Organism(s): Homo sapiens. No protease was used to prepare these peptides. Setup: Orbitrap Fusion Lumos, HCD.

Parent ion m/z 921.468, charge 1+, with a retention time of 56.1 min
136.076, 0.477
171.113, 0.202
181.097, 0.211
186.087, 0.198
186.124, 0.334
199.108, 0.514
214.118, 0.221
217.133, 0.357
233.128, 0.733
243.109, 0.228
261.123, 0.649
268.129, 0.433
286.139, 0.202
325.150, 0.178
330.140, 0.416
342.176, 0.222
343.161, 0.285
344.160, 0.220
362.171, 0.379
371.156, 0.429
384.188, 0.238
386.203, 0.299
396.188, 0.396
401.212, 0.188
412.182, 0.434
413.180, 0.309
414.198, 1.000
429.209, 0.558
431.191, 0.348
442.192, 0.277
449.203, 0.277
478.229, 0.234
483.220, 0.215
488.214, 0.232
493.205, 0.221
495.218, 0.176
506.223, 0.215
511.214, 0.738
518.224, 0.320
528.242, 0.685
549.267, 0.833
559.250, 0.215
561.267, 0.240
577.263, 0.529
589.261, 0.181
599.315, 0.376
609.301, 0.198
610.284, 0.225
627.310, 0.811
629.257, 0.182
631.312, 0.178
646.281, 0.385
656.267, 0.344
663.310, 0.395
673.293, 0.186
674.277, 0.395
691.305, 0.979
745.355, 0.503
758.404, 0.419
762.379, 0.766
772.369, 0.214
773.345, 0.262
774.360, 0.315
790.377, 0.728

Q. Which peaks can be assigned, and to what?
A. [(758.404, "y8+"), (261.123, "b2+ +YP"), (362.171, "b3+ +T"), (449.203, "b4+ +S"), (506.223, "b5+ +G"), (577.263, "b6+ +A"), (691.305, "b7+ +N"), (790.377, "b8+ +V"), (431.191, "b4-H2O+"), (488.214, "b5-H2O+"), (559.250, "b6-H2O+"), (673.293, "b7-H2O+"), (674.277, "b7-NH3+"), (772.369, "b8-H2O+"), (773.345, "b8-NH3+"), (233.128, "a2+"), (478.229, "a5+"), (549.267, "a6+"), (663.310, "a7+"), (762.379, "a8+"), (243.109, "internal GAN"), (268.129, "internal PTS-H2O"), (286.139, "internal PTS"), (330.140, "internal SGAN"), (342.176, "internal GANV"), (343.161, "internal PTSG"), (414.198, "internal PTSGA"), (528.242, "internal PTSGAN"), (136.076, "Imm-Y")]

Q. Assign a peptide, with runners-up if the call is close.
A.
1) YPTSGANVL	99%